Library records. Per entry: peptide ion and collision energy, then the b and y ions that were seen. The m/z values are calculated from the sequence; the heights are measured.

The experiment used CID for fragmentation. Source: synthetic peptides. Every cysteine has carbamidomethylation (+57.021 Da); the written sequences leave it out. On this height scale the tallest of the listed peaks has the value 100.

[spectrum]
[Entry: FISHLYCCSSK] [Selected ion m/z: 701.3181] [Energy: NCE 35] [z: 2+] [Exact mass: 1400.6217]
mz         Rel. Int.  assignment
--------------------------------
234.145    4          y(2)
261.160    4          b(2)
321.177    3          y(3)
348.192    3          b(3)
459.196    1          y(7)++
461.218    1          b(7)++
481.208    13         y(4)
485.251    13         b(4)
527.726    46         y(8)++
541.233    22         b(8)++
571.242    100        y(9)++
584.749    2          b(9)++
598.335    31         b(5)
628.265    15         b(10)++
641.238    25         y(5)
761.398    14         b(6)
804.302    79         y(6)
917.386    60         y(7)
921.429    8          b(7)
1054.444   19         y(8)
1081.459   5          b(8)
1141.476   46         y(9)
1168.491   5          b(9)
1255.523   5          b(10)

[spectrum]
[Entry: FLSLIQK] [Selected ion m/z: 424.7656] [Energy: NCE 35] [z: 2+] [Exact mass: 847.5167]
mz         Rel. Int.  assignment
--------------------------------
147.113    2          y(1)
261.160    40         b(2)
275.171    2          y(2)
348.192    3          b(3)
388.255    4          y(3)
501.340    5          y(4)
574.360    1          b(5)
588.372    100        y(5)
701.456    6          y(6)
702.419    5          b(6)

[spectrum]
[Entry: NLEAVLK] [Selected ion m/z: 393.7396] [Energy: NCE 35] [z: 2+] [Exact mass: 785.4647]
mz         Rel. Int.  assignment
--------------------------------
147.113    2          y(1)
228.134    34         b(2)
260.197    4          y(2)
336.718    5          y(6)++
357.177    3          b(3)
359.265    2          y(3)
430.302    10         y(4)
527.282    2          b(5)
559.345    100        y(5)
640.366    3          b(6)
672.429    4          y(6)

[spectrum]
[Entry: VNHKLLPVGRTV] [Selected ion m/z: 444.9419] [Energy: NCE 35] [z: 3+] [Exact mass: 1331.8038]
mz         Rel. Int.  assignment
--------------------------------
214.119    4          b(2)
219.134    1          y(2)
266.166    3          y(5)++
296.682    4          b(5)++
314.692    100        y(6)++
351.178    4          b(3)
353.224    53         b(6)++
371.235    11         y(7)++
401.750    12         b(7)++
427.777    19         y(8)++
432.257    33         y(4)
451.285    4          b(8)++
479.272    3          b(4)
491.824    12         y(9)++
531.325    26         y(5)
557.846    2          b(10)++
560.353    31         y(10)++
592.357    14         b(5)
608.370    3          b(11)++
617.375    10         y(11)++
628.378    61         y(6)
705.441    35         b(6)
741.462    10         y(7)
802.493    1          b(7)
854.546    2          y(8)

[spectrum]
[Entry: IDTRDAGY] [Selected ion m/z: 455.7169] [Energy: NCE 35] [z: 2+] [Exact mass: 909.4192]
mz         Rel. Int.  assignment
--------------------------------
182.081    76         y(1)
229.118    27         b(2)
239.103    25         y(2)
243.637    4          b(4)++
301.151    3          b(5)++
310.140    27         y(3)
330.166    8          b(3)
341.661    4          y(6)++
365.180    10         b(7)++
399.175    3          y(7)++
425.167    7          y(4)
486.267    6          b(4)
581.268    20         y(5)
601.294    33         b(5)
672.331    33         b(6)
682.315    82         y(6)
729.353    100        b(7)
797.342    53         y(7)

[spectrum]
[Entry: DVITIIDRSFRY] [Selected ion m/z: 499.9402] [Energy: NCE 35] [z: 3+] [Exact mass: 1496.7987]
mz         Rel. Int.  assignment
--------------------------------
215.103    19         b(2)
328.187    5          b(3)
422.209    3          y(6)++
429.234    10         b(4)
463.769    2          b(8)++
478.751    8          y(7)++
485.251    1          y(3)
535.293    9          y(8)++
572.283    2          y(4)
585.817    36         y(9)++
642.359    100        y(10)++

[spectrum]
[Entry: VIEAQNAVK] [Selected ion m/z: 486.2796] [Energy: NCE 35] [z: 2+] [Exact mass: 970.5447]
mz         Rel. Int.  assignment
--------------------------------
147.113    4          y(1)
213.160    31         b(2)
246.181    2          y(2)
317.218    2          y(3)
342.202    6          b(3)
380.203    4          y(7)++
413.239    6          b(4)
431.261    6          y(4)
436.745    11         y(8)++
541.298    4          b(5)
559.320    6          y(5)
630.357    19         y(6)
655.341    6          b(6)
726.378    3          b(7)
759.400    100        y(7)
825.446    17         b(8)
872.484    3          y(8)

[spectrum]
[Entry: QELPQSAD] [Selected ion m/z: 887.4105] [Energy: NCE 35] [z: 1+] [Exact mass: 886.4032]
mz         Rel. Int.  assignment
--------------------------------
371.193    1          b(3)
420.173    1          y(4)
468.245    3          b(4)
517.225    100        y(5)
596.304    4          b(5)
630.309    27         y(6)
683.336    7          b(6)
754.373    34         b(7)

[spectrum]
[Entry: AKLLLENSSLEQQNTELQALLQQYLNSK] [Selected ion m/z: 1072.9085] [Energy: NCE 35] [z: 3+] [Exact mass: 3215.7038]
mz         Rel. Int.  assignment
--------------------------------
313.223    1          b(3)
348.188    26         y(3)
426.307    5          b(4)
461.272    25         y(4)
539.392    7          b(5)
553.814    1          y(9)++
589.332    2          y(10)++
624.335    43         y(5)
653.362    4          y(11)++
663.867    2          b(12)++
668.434    8          b(6)
709.904    8          y(12)++
727.896    3          b(13)++
752.394    53         y(6)
774.425    2          y(13)++
782.477    6          b(7)
784.918    4          b(14)++
824.949    3          y(14)++
835.441    13         b(15)++
869.509    8          b(8)
880.452    93         y(7)
881.970    33         y(15)++
899.963    11         b(16)++
946.000    4          y(16)++
956.541    32         b(9)
993.536    100        y(8)
1010.029   15         y(17)++
1020.534   39         b(18)++
1056.053   55         b(19)++
1106.620   63         y(9)
1112.595   34         b(20)++
1131.092   7          y(19)++
1169.137   49         b(21)++
1174.608   3          y(20)++
1177.658   66         y(10)
1198.668   21         b(11)
1233.166   46         b(22)++
1275.146   2          y(22)++
1297.195   50         b(23)++
1305.716   33         y(11)
1326.726   16         b(12)
1339.667   4          y(23)++
1378.727   38         b(24)++
1396.209   7          y(24)++
1418.800   28         y(12)
1435.269   70         b(25)++
1452.751   3          y(25)++
1454.785   14         b(13)
1509.293   9          y(26)++
1535.806   16         b(27)++
1547.843   7          y(13)
1568.828   6          b(14)
1573.341   2          y(27)++
1648.891   5          y(14)
1669.875   7          b(15)
1762.933   3          y(15)
1798.918   10         b(16)
1912.002   4          b(17)

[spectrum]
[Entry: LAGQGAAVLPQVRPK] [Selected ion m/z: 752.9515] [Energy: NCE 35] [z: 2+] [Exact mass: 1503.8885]
mz         Rel. Int.  assignment
--------------------------------
244.166    1          y(2)
370.208    3          b(4)
400.267    5          y(3)
427.230    1          b(5)
498.267    2          b(6)
499.335    3          y(4)
568.351    4          y(11)++
569.304    4          b(7)
627.394    2          y(5)
631.372    1          b(13)++
632.380    4          y(12)++
660.891    13         y(13)++
668.373    10         b(8)
696.410    7          y(14)++
724.446    100        y(6)
781.457    8          b(9)
837.531    54         y(7)
936.599    31         y(8)
1006.568   1          b(11)
1007.636   28         y(9)
1078.673   7          y(10)
1105.636   3          b(12)
1135.695   14         y(11)
1261.738   6          b(13)

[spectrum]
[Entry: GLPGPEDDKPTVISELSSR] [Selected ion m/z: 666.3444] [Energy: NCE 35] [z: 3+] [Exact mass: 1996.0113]
mz         Rel. Int.  assignment
--------------------------------
462.267    50         y(4)
591.310    25         y(5)
603.804    100        b(12)++
678.342    75         y(6)
791.426    50         y(7)
836.923    50         y(15)++
865.434    25         y(16)++
913.960    100        y(17)++

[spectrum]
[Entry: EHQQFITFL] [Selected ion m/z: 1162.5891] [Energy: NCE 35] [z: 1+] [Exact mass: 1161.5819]
mz         Rel. Int.  assignment
--------------------------------
395.167    3          b(3)
523.226    5          b(4)
670.294    18         b(5)
768.429    4          y(6)
783.378    52         b(6)
884.426    24         b(7)
896.488    6          y(7)
1031.495   100        b(8)
1033.547   3          y(8)